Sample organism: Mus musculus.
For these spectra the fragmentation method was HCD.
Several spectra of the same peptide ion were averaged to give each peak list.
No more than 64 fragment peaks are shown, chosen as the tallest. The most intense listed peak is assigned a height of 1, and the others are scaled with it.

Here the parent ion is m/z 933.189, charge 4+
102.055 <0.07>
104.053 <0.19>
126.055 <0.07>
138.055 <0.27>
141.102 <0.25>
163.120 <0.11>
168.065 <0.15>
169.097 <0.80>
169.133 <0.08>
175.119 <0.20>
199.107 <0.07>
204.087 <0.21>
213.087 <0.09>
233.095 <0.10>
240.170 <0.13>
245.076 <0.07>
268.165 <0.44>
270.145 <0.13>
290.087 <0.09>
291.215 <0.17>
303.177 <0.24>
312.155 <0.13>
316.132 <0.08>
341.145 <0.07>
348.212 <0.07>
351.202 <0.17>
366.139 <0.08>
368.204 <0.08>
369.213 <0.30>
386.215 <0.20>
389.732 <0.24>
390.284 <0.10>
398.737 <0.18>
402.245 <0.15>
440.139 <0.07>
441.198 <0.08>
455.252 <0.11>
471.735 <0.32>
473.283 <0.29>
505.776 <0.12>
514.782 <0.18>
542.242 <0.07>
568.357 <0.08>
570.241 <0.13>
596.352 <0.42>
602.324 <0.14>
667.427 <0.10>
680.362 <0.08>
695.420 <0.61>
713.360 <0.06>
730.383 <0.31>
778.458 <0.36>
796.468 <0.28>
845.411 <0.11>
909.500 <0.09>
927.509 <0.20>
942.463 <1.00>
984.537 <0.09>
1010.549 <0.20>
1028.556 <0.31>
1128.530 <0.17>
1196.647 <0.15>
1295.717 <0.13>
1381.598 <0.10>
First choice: [iTRAQ4plex]-GPSPLVTMTPAVPAVT[Phospho]PVDEESSDGEPDQEAVQR (weak, 55%) or [iTRAQ4plex]-GPSPLVTMTPAVPAVTPVDEES[Phospho]SDGEPDQEAVQR (very weak, 25%) or [iTRAQ4plex]-GPSPLVTMTPAVPAVTPVDEESS[Phospho]DGEPDQEAVQR (very weak, 20%)
Too few site-determining ions to place the modification firmly.
Source protein: Serine/threonine-protein kinase SIK3 (Sik3, Q6P4S6)
Peaks accounted for (top candidate):
102.055 <0.07> "Imm-E"
104.053 <0.19> "Imm-M"
126.055 <0.07> "unassigned"
138.055 <0.27> "unassigned"
141.102 <0.25> "int(PA-28)"
163.120 <0.11> "unassigned"
168.065 <0.15> "unassigned"
169.097 <0.80> "int(PA)"
169.133 <0.08> "unassigned"
175.119 <0.20> "y1"
199.107 <0.07> "int(TP)"
204.087 <0.21> "unassigned"
213.087 <0.09> "int(PD)"
233.095 <0.10> "int(TM)"
240.170 <0.13> "unassigned"
245.076 <0.07> "int(DE)"
268.165 <0.44> "int(PAV)"
270.145 <0.13> "int(TPA)"
290.087 <0.09> "unassigned"
291.215 <0.17> "unassigned"
303.177 <0.24> "y2"
312.155 <0.13> "int(PVD)"
316.132 <0.08> "unassigned"
341.145 <0.07> "int(PDQ)"
348.212 <0.07> "unassigned"
351.202 <0.17> "unassigned"
366.139 <0.08> "unassigned"
368.204 <0.08> "b3-18"
369.213 <0.30> "int(TPAV)"
386.215 <0.20> "b3"
389.732 <0.24> "unassigned"
390.284 <0.10> "unassigned"
398.737 <0.18> "unassigned"
402.245 <0.15> "y3"
440.139 <0.07> "unassigned"
441.198 <0.08> "int(PVDE)"
455.252 <0.11> "unassigned"
471.735 <0.32> "y8^2+"
473.283 <0.29> "y4"
505.776 <0.12> "unassigned"
514.782 <0.18> "unassigned"
542.242 <0.07> "unassigned"
568.357 <0.08> "a5"
570.241 <0.13> "int(PVDEE)"
596.352 <0.42> "b5"
602.324 <0.14> "y5"
667.427 <0.10> "a6"
680.362 <0.08> "unassigned"
695.420 <0.61> "b6"
713.360 <0.06> "y6-17"
730.383 <0.31> "y6"
778.458 <0.36> "b7-18"
796.468 <0.28> "b7"
845.411 <0.11> "y7"
909.500 <0.09> "b8-18"
927.509 <0.20> "b8"
942.463 <1.00> "y8"
984.537 <0.09> "unassigned"
1010.549 <0.20> "b9-18"
1028.556 <0.31> "b9"
1128.530 <0.17> "y10"
1196.647 <0.15> "b11"
1295.717 <0.13> "b12"
1381.598 <0.10> "unassigned"